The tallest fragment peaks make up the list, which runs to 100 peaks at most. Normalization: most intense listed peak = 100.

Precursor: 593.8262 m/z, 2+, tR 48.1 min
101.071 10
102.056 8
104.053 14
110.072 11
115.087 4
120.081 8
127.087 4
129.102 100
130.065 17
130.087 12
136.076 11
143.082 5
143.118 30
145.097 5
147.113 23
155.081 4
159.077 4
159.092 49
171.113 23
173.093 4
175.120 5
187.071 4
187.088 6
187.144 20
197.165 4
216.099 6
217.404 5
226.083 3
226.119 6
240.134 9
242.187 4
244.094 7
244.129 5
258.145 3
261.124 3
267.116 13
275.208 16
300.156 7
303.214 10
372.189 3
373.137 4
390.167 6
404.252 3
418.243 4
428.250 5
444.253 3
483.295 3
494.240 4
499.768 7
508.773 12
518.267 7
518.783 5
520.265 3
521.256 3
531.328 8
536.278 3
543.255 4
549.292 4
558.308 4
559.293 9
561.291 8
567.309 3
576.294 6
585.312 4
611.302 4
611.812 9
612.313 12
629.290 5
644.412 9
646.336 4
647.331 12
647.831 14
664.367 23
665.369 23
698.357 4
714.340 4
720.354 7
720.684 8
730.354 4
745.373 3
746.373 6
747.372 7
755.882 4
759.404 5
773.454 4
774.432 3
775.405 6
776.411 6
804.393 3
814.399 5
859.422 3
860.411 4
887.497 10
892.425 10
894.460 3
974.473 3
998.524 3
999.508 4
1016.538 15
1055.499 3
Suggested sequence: AVENELLDRK (0.99)
Modifications: none | Precursor mass error: +2.1 ppm | Cleavages seen: 9 of 9 | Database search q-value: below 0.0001
Fragment ions: {"y1-H2O": 129.10, "a2": 143.12, "b2": 171.11, "y1": 147.11, "y8": 1016.54, "y1-NH3": 130.09, "y8²⁺": 508.77, "y7": 887.50, "y2": 303.21, "y5": 644.41, "Imm-E": 102.06, "y4": 531.33, "b3": 300.16, "y8-H2O²⁺": 499.77, "y8-NH3": 999.51, "y3": 418.24, "y9²⁺": 558.31, "y6": 773.45, "precursor-NH3²⁺": 585.31, "internal ENE": 373.14, "y8-H2O": 998.52, "y7²⁺": 444.25}

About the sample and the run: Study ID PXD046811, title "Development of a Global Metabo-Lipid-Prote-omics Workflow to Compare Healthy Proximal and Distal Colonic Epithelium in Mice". Species sampled: Mus musculus. The sample: genotype: wild type; health: healthy. The digest was prepared with trypsin. Instrument: Q Exactive HF-X (fragmentation by HCD).